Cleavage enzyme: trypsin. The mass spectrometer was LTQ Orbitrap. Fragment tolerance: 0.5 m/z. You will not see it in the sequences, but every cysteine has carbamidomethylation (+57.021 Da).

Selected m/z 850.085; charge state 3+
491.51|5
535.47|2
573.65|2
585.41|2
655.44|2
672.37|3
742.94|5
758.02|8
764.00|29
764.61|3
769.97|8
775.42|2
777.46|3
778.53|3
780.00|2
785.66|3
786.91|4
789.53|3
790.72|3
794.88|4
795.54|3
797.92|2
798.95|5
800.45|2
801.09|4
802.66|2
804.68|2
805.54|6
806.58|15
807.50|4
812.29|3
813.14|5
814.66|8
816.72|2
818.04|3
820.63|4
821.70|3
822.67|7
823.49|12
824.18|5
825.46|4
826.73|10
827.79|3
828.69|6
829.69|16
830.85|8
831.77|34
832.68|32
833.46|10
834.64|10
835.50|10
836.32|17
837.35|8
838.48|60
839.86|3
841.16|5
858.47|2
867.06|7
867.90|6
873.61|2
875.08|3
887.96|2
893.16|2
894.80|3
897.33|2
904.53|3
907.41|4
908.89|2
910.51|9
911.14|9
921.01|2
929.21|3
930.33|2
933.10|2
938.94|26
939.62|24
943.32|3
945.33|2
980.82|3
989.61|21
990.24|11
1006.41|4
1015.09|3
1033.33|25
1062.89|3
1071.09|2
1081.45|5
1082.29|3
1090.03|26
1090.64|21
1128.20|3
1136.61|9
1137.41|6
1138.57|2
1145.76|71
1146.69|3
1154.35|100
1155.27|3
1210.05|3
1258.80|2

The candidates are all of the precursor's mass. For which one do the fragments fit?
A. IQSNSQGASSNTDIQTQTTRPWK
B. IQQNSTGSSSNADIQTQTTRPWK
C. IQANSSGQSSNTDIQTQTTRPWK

IQQNSTGSSSNADIQTQTTRPWK, candidate B. Totals of matched b and y ions: 7 for A, 15 for B and 7 for C.

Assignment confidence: near certain
Assignments: 672.37 b6, 769.97 y21(3+), 823.49 y14(2+), 910.51 y16(2+), 938.94 y17(2+), 989.61 y18(2+), 1033.33 y19(2+), 1090.03 y20(2+), 1145.76 y9, 1146.69 y9 isotope, 1154.35 y21(2+), 1258.80 y10